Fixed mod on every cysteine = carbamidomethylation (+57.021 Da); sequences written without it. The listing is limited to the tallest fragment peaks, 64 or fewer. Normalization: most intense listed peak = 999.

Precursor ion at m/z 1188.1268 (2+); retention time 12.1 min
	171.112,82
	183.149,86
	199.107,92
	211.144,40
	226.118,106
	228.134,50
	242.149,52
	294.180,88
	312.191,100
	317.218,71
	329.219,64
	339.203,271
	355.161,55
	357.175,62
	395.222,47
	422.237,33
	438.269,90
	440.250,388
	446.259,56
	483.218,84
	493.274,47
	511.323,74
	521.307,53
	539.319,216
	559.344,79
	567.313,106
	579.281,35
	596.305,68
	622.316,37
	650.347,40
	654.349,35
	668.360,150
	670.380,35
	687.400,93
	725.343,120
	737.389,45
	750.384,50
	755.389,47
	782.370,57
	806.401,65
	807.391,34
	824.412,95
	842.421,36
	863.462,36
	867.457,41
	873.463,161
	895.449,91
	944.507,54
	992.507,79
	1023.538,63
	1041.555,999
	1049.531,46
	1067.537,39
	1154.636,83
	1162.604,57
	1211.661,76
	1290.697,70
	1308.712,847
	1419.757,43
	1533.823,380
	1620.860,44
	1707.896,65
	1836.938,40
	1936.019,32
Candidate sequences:
- TPIQVESSPQPGLPAGEQLEGLK [0.99]
Mods: none | Theoretical neutral mass: 2374.2380 Da | Error: +0.4 ppm | Cleavages seen: 17 of 22 | Precursor neutral mass: 2374.239 Da | Order not shown by the fragments: T1-P2, P9-Q10, G16-E17, G21-K23
Fragment ions: [(317.218, "y3"), (446.259, "y4"), (559.344, "y5"), (687.400, "y6"), (873.463, "y8"), (944.507, "y9"), (1041.555, "y10"), (1154.636, "y11"), (1211.661, "y12"), (1308.712, "y13"), (1533.823, "y15"), (1620.860, "y16"), (1707.896, "y17"), (1836.938, "y18"), (1936.019, "y19"), (199.107, "b2"), (312.191, "b3"), (440.250, "b4"), (539.319, "b5"), (668.360, "b6"), (755.389, "b7"), (842.421, "b8"), (1067.537, "b10"), (670.380, "y6-17"), (1023.538, "y10-18"), (1290.697, "y13-18"), (1419.757, "y14-17"), (294.180, "b3-18"), (422.237, "b4-18"), (521.307, "b5-18"), (650.347, "b6-18"), (737.389, "b7-18"), (824.412, "b8-18"), (1049.531, "b10-18"), (171.112, "a2"), (511.323, "a5"), (183.149, "int(PI-28)"), (211.144, "int(PI)"), (226.118, "int(PQ)"), (228.134, "int(QV)"), (242.149, "int(IQ)"), (339.203, "int(PIQ)"), (355.161, "int(PAGE)"), (357.175, "int(QVE)"), (438.269, "int(PIQV)"), (483.218, "int(PAGEQ)"), (493.274, "int(PQPGL)"), (567.313, "int(PIQVE)"), (596.305, "int(PAGEQL)"), (654.349, "int(PIQVES)")]

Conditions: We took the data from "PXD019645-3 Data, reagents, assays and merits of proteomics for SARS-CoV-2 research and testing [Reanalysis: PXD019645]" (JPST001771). Sample details: material: cells. The digestion used trypsin. Data were collected on Orbitrap Fusion Lumos.